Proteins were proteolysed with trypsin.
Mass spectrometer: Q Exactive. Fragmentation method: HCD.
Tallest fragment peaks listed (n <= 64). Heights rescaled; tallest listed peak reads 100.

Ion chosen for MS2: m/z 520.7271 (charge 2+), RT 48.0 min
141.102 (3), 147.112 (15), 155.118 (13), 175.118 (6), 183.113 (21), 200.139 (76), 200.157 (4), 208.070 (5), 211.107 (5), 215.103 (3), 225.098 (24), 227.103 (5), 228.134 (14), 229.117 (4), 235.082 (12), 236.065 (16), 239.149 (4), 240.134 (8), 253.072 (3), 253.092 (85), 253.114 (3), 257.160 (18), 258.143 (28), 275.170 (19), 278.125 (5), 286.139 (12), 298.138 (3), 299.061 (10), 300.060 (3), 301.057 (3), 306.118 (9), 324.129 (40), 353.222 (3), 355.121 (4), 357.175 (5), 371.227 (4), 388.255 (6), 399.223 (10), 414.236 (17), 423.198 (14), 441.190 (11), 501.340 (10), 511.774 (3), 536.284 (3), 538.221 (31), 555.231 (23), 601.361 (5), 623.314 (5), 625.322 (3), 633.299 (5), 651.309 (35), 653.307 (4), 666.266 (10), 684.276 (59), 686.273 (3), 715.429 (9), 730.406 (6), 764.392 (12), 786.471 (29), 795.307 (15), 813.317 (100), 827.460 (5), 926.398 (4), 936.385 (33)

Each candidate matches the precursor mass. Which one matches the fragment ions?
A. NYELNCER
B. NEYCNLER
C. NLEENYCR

Which one? C, NLEENYCR.

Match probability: 0.99
Peak annotations: y1 175.12 | y2 278.13 | y3 441.19 | y4 555.23 | y5 684.28 | y6 813.32 | y7 926.40 | b2 228.13 | b3 357.18 | y5-H2O 666.27 | y6-H2O 795.31 | b2-NH3 211.11 | a2 200.14
Further peaks fit a co-eluting peptide: DHAVDLIQK/2 at m/z 519.78, with y1 147.11 | b2 253.09 | y2 275.17 | b3 324.13 | y3 388.26 | b4 423.20 | y4 501.34 | b5 538.22 | b6 651.31 | y6 715.43 | b7 764.39 | y7 786.47